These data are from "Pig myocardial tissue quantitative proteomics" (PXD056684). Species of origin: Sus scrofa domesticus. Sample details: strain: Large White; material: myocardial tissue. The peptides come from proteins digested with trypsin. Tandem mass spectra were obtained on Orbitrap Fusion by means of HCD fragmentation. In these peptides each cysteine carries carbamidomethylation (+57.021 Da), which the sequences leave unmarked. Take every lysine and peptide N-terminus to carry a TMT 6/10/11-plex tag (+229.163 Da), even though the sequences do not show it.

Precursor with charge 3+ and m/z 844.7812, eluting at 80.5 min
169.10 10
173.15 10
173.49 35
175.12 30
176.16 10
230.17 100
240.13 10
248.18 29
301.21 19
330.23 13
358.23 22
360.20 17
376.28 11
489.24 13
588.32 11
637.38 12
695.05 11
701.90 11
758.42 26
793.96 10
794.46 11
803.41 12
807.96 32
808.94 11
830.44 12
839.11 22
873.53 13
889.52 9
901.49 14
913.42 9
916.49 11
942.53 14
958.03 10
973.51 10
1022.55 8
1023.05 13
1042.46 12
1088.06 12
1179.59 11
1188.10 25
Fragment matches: y1 175.12; cleaved tag 230.17; a1 330.23; b1 358.23; y3 360.20; y4 489.24; b3 588.32; b7^2 637.38; b8^2 701.90; b5 803.41; parent-17^3 839.11; b12^2 901.49; b6 916.49; b13^2 958.03; b14^2 1022.55; b14^2 M+1 1023.05; y17^2 1088.06
First choice: QTENTLKEGNDILEEANR (99%)
Modifications: only the fixed ones
Precursor error: -0.6 ppm
Intensity explained: 49%
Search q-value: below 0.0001
Observed mass: 2531.322 Da